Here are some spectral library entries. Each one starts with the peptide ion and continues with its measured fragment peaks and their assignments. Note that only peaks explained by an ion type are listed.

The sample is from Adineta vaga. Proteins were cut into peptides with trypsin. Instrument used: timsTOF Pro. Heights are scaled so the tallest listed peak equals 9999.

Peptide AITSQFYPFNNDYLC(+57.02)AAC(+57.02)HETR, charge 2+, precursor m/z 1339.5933
{464.211, 1863} "TSQF internal"
{542.267, 3094} "y4"
{630.328, 3552} "b6-H2O"
{631.312, 2034} "b6-NH3"
{648.334, 7074} "b6"
{702.292, 4155} "y5"
{773.348, 6445} "y6"
{793.389, 2549} "b7-H2O"
{794.375, 1690} "b7-NH3"
{811.396, 9999} "b7"
{844.374, 2034} "y7"
{934.386, 2634} "y15²⁺"
{1004.406, 2865} "y8"
{1015.919, 2865} "y16²⁺"
{1153.499, 3409} "y18²⁺"
{1197.005, 1834} "y19²⁺"
{1280.553, 1662} "y10"
{1330.598, 2207} "parent-H2O²⁺"
{1331.086, 8395} "parent-NH3²⁺"
{1395.582, 1747} "y11"
Chance of being right: 0.99